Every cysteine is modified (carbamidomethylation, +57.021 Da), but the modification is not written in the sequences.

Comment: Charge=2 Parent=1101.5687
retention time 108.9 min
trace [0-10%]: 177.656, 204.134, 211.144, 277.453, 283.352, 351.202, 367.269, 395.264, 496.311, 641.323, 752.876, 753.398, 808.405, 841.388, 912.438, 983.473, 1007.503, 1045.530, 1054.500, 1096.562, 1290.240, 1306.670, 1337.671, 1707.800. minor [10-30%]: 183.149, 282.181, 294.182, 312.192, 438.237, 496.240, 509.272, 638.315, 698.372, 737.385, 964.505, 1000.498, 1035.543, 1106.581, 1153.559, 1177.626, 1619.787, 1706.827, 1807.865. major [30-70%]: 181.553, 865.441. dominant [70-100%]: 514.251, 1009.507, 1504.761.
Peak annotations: -
ID: no peptide assigned
Observed mass: 2201.123 Da

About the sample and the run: The analysed material came from Mus musculus. Recorded for this sample: strain: immortalized bone-marrow-derived macrophages (iBMDM); material: cells; genotype: wild type; treatment: Pam3CSK4 priming then transfected Kdo2-lipid A (double stimulation); time: 6 h priming then 24 h transfection. The digesting enzyme was trypsin. Peptides were fragmented with HCD and the spectra were recorded on LTQ Orbitrap Elite.